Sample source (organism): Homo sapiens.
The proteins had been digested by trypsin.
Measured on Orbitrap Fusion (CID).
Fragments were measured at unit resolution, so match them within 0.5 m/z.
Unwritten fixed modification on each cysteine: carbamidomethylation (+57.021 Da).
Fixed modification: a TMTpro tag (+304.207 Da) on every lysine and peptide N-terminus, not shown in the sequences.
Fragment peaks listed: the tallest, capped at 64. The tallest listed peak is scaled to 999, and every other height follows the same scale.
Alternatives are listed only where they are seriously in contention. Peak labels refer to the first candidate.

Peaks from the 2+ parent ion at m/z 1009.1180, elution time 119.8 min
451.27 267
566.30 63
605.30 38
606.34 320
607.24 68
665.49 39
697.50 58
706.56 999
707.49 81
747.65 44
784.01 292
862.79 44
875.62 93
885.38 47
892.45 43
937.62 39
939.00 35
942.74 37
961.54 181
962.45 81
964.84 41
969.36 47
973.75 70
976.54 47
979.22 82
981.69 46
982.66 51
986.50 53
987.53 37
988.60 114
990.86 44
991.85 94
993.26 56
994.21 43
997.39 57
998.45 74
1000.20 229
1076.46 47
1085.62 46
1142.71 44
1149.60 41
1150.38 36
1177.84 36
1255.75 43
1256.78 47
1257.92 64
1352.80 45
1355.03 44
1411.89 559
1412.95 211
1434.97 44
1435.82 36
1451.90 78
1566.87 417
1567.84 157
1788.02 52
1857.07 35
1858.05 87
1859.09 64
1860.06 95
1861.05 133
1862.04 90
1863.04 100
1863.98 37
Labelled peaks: 451.27 is y(1)+; 566.30 is y(2)+; 665.49 is y(3)+; 875.62 is y(5)+; 988.60 is y(6)+; 1257.92 is y(8)+; 1411.89 is y(10)+; 706.56 is y(10)++; 606.34 is b(3)+; 1142.71 is b(8)+; 1352.80 is b(10)+; 1451.90 is b(11)+; 1566.87 is b(12)+; 784.01 is b(12)++; 1434.97 is b(11)-NH3+; 1000.20 is precursor-H2O++; 607.24 is b(3)+ M+1; 1412.95 is y(10)+ M+1; 1435.82 is b(11)-NH3+ M+1; 1567.84 is b(12)+ M+1
Candidate peptides: {"SVDGPIRLPIVDK": "99%"}
Modified residues: only the fixed ones; Elemental formula: C79[13C]14H159N19[15N]4O25; Mass error: -0.7 ppm; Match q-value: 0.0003; Protein match: Eukaryotic peptide chain release factor GTP-binding subunit ERF3A (GSPT1, P15170); Position in protein: 297-309; Residues whose order the peaks leave open: S1-D3, G4-P5, I6-R7, P9-I10